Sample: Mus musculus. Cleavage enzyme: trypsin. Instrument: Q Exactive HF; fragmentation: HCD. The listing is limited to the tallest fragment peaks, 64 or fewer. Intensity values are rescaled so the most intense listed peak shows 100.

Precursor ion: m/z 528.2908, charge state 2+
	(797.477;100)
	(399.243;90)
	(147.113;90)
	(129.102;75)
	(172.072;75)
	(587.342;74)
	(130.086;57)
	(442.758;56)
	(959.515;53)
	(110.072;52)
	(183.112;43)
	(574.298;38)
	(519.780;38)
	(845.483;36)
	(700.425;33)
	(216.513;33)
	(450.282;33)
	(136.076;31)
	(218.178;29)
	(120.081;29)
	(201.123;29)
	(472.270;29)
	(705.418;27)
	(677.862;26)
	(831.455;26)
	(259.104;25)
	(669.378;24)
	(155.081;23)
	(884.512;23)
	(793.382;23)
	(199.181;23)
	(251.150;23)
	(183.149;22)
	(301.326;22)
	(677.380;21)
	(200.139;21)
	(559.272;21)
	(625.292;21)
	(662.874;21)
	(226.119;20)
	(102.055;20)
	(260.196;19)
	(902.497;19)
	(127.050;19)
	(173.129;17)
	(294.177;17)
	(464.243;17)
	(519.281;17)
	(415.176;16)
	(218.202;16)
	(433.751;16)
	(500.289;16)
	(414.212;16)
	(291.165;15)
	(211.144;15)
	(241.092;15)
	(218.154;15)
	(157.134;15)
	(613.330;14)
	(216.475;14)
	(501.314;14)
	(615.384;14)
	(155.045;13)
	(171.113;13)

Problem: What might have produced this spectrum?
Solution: GNSPLHRFK - secure

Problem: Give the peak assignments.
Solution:
110.072 H immonium
120.081 F immonium
129.102 y1-H2O
130.086 y1-NH3
147.113 y1
155.045 b2-NH3
172.072 b2
183.149 internal PL-CO
211.144 internal PL
241.092 b3-H2O
251.150 internal LH
259.104 b3
399.243 y6^2
433.751 y7-H2O^2
442.758 y7^2
450.282 y3
519.281 p-H2O^2
519.780 p-NH3^2
587.342 y4
700.425 y5
797.477 y6
884.512 y7